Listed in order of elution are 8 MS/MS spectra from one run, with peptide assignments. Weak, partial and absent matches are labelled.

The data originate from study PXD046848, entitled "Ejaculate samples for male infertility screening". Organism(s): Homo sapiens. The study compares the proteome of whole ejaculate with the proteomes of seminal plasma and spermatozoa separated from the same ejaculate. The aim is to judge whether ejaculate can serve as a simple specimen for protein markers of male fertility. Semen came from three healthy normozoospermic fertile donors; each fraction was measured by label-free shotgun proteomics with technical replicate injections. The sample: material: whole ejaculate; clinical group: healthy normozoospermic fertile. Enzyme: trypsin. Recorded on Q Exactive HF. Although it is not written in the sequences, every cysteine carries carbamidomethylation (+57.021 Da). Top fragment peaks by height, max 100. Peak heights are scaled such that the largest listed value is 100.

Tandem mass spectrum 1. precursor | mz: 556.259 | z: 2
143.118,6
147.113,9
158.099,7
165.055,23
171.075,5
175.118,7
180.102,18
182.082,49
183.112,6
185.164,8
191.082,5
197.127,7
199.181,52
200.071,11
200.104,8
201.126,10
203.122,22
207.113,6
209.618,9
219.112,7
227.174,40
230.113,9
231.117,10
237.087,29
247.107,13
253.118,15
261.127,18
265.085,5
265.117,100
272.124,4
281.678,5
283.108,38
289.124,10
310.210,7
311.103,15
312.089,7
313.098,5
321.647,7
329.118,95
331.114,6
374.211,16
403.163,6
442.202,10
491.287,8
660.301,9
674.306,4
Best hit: MVGDVTGAQAY
Certainty: highly likely, 85%
Not ruled out: other [less likely, 15%]
Calculated mass: 1110.5016 Da; Explained intensity: 14%; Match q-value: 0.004; Neutral mass: 1110.503 Da
Fragment matches: 182.082 is y1 +Y, 253.118 is y2 +A, 231.117 is b2 +MV, 403.163 is b4 +GD, 660.301 is b7 +VTG, 203.122 is a2

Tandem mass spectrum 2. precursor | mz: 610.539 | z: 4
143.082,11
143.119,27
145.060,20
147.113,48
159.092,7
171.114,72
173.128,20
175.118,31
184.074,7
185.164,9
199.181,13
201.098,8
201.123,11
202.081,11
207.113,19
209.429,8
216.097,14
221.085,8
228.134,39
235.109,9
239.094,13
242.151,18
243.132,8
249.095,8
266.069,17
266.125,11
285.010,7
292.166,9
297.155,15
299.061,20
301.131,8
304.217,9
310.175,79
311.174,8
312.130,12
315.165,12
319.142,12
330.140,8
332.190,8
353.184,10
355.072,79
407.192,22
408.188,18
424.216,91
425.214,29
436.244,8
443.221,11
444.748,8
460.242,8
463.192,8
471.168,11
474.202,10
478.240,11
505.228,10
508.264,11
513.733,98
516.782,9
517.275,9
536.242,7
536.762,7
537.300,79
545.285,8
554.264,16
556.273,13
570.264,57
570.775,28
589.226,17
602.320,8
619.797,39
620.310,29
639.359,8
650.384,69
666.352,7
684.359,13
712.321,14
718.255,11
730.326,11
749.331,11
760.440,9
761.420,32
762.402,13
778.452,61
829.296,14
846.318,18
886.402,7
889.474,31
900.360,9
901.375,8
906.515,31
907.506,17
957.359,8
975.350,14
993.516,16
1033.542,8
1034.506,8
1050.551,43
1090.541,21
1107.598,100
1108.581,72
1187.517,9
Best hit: HQHGSHGGLDIVIIEQEDD(-18.01)SDR
Certainty: less likely, 10%
Not ruled out: HQHGSHGGLDIVIIEQEDDSD(-18.01)R [less likely, 10%]; HQHGSHGGLDIVIIEQEDDS(-18.01)DR [less likely, 10%]; HQHGSHGGLDIVIIEQED(-18.01)DSDR [less likely, 5%]; other [more likely than not, 65%]
The peaks do not settle the modification site.
Neutral mass: 2438.127 Da
Fragment matches under the best match: 175.118 is y1 +R, 474.202 is y4 +D(-18.01)SD, 589.226 is y5 +D, 718.255 is y6 +E, 846.318 is y7 +Q, 975.350 is y8 +E, 266.125 is b2 +HQ, 513.733 is b10^2, 570.264 is b11^2 +I, 619.797 is b12^2 +V, 829.296 is y7-17, 957.359 is y8-18, 249.095 is b2-17

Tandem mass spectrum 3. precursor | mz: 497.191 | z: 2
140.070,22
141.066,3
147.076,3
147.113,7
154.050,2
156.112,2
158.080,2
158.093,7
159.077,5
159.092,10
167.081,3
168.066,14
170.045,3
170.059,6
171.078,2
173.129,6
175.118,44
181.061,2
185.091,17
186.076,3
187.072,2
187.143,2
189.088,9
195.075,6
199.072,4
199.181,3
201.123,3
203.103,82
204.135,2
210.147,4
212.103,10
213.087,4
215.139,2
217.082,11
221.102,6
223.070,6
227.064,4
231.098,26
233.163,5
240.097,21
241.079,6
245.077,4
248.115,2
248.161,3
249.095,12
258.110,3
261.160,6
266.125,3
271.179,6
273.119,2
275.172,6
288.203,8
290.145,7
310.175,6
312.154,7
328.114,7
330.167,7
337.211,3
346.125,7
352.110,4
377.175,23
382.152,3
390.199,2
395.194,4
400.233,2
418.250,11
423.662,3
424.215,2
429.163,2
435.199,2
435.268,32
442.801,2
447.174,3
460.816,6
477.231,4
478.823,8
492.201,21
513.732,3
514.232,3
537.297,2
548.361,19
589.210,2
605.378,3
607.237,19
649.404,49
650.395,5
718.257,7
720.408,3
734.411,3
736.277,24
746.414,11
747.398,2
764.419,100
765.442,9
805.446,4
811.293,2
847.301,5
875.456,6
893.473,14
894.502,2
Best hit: EQEDDSDR
Certainty: almost certain, 99%
Calculated mass: 992.3683 Da; Explained intensity: 21%; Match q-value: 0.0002; Neutral mass: 992.367 Da
Fragment matches: 175.118 is y1 +R, 290.145 is y2 +D, 377.175 is y3 +S, 492.201 is y4 +D, 607.237 is y5 +D, 736.277 is y6 +E, 258.110 is b2 +EQ, 158.093 is y1-17, 273.119 is y2-17, 589.210 is y5-18, 718.257 is y6-18, 847.301 is y7-17, 423.662 is y7-18^2, 240.097 is b2-18, 241.079 is b2-17

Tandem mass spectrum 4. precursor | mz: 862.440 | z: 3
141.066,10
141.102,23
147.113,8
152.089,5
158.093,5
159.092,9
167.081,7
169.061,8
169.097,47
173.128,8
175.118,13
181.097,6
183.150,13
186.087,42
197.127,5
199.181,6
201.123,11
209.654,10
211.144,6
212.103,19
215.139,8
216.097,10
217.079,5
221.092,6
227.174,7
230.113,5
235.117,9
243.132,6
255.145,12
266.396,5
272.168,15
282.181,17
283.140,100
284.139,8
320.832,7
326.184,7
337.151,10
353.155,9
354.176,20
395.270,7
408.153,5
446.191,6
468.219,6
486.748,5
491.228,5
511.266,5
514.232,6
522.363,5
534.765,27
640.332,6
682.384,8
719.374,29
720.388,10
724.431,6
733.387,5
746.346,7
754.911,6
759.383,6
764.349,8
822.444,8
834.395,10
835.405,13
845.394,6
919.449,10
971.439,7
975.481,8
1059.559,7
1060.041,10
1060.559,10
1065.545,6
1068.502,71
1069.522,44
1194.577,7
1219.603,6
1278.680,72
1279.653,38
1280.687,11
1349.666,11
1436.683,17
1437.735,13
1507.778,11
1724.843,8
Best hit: ANPANPAILSEASAPIPHDGNLYPR
Certainty: highly likely, 90%
Calculated mass: 2584.3034 Da; Explained intensity: 60%; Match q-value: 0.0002; Neutral mass: 2584.298 Da
Fragment matches: 175.118 is y1 +R, 272.168 is y2 +P, 719.374 is y6, 834.395 is y7 +D, 1068.502 is y9 +PH, 534.765 is y9^2, 1278.680 is y11 +PI, 1507.778 is y14 +ASA, 1059.559 is y20^2, 186.087 is b2 +AN, 283.140 is b3 +P, 354.176 is b4 +A, 468.219 is b5 +N, 169.061 is b2-17, 337.151 is b4-17, 1060.559 is b11-18, 1219.603 is b13-17, 158.093 is a2, 255.145 is a3, 326.184 is a4, 141.102 is internal PA-28, 169.097 is internal PA, 173.128 is internal LS-28, 183.150 is internal PI-28, 199.181 is internal IL-28, 201.123 is internal LS, 211.144 is internal PI, 212.103 is internal NP, 217.079 is internal SE, 227.174 is internal IL, 230.113 is internal ASA, 235.117 is internal PH, 282.181 is internal PAI

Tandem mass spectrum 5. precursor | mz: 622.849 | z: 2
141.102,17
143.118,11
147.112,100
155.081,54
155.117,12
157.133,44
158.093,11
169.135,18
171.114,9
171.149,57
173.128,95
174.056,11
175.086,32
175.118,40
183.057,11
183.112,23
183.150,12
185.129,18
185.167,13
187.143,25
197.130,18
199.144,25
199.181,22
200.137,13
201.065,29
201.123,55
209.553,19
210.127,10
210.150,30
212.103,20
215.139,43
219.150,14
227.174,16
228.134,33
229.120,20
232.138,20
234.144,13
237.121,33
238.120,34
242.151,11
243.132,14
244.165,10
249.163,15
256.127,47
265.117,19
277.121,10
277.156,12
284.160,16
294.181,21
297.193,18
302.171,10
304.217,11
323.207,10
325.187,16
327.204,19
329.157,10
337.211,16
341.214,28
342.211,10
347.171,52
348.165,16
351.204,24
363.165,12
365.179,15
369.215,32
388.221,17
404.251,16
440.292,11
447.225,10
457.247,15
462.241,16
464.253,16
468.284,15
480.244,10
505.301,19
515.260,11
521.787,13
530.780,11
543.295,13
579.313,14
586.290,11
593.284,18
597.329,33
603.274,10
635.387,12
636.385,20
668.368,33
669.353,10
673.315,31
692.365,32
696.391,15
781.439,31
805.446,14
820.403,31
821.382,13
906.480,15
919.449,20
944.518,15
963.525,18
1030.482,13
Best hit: LAPGTIVEVW(+31.99)K
Certainty: highly likely, 90%
Calculated mass: 1243.6812 Da; Explained intensity: 19%; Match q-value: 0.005; Neutral mass: 1243.683 Da
Fragment matches: 147.112 is y1 +K, 365.179 is y2 +W(+31.99), 464.253 is y3 +V, 593.284 is y4 +E, 692.365 is y5 +V, 805.446 is y6 +I, 906.480 is y7 +T, 963.525 is y8 +G, 530.780 is y9^2 +P, 185.129 is b2 +LA, 781.439 is b8, 347.171 is y2-18, 447.225 is y3-17, 521.787 is y9-18^2, 157.133 is a2

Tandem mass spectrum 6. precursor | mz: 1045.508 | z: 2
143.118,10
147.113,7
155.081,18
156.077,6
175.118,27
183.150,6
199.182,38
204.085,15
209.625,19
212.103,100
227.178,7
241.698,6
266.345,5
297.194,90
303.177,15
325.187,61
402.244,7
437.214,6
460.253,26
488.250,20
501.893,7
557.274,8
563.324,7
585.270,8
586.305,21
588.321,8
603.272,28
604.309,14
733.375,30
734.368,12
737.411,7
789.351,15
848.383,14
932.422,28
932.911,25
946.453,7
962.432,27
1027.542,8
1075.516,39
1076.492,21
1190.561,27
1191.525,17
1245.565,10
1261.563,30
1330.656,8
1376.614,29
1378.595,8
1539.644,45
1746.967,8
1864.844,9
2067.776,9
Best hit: IIPGGIYDADLNDEW(+15.99)VQR
Certainty: more likely than not, 70%
Not ruled out: other [less likely, 30%]
Neutral mass: 2089.001 Da
Fragment matches: 175.118 is y1 +R, 303.177 is y2 +Q, 402.244 is y3 +V, 604.309 is y4 +W(+15.99), 733.375 is y5 +E, 848.383 is y6 +D, 962.432 is y7 +N, 1075.516 is y8 +L, 1190.561 is y9 +D, 1261.563 is y10 +A, 1376.614 is y11 +D, 1539.644 is y12 +Y, 932.422 is y16^2, 227.178 is b2 +II, 586.305 is y4-18, 199.182 is a2, 212.103 is internal PGG, 325.187 is internal IPGG, 488.250 is internal PGGIY, 603.272 is internal PGGIYD

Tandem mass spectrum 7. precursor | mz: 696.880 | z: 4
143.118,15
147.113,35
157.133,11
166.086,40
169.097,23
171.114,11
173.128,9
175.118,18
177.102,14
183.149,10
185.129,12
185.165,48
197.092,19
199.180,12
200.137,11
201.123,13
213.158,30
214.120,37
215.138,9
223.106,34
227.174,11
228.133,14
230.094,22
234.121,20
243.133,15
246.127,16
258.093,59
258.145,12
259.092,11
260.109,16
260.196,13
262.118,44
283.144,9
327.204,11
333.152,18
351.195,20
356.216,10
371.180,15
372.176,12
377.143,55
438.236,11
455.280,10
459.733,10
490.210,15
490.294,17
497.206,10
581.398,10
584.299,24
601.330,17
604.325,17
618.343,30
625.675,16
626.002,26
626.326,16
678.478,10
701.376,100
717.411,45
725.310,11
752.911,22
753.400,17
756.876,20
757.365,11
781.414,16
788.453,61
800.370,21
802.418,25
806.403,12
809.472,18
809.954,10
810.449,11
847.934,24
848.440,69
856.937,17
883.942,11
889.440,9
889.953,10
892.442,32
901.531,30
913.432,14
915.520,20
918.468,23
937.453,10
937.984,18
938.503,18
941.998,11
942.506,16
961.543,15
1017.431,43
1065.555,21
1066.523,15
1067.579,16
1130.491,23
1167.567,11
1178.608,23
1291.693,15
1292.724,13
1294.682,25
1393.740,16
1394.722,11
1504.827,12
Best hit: NFDIPKSVRPNDEVTAVLAVQTELK selected as M+1
Certainty: almost certain, 99%
Calculated mass: 2782.4865 Da; Explained intensity: 30%; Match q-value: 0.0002; Neutral mass: 2783.491 Da (M+1 peak)
Fragment matches: 147.113 is y1 +K, 260.196 is y2 +L, 490.294 is y4 +TE, 618.343 is y5 +Q, 717.411 is y6 +V, 788.453 is y7 +A, 901.531 is y8 +L, 262.118 is b2 +NF, 377.143 is b3 +D, 802.418 is b7, 756.876 is b13^2, 806.403 is b14^2 +V, 856.937 is b15^2 +T, 892.442 is b16^2 +A, 941.998 is b17^2 +V, 601.330 is y5-17, 626.326 is b11-17^2, 847.934 is b15-18^2, 883.942 is b16-17^2, 234.121 is a2, 848.440 is b15-18^2 iso1, 942.506 is b17^2 iso1

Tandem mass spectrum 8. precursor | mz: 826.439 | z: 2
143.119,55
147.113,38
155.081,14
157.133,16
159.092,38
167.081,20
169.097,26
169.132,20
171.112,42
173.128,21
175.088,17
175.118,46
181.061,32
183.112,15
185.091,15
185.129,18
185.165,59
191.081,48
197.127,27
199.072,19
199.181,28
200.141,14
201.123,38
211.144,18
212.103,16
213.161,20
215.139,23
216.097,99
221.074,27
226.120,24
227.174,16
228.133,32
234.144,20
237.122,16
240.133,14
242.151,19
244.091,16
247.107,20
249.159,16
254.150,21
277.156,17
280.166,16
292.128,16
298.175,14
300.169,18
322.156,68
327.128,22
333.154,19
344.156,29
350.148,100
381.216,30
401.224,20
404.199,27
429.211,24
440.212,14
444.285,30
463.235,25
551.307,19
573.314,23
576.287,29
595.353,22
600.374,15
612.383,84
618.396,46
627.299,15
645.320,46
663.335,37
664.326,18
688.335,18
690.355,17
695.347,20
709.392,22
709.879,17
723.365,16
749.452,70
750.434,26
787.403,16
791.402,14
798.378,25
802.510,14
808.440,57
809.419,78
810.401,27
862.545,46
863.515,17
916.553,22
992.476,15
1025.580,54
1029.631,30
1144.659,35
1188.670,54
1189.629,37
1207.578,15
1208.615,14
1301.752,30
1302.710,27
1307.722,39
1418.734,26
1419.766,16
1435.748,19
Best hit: not identified
Neutral mass: 1650.863 Da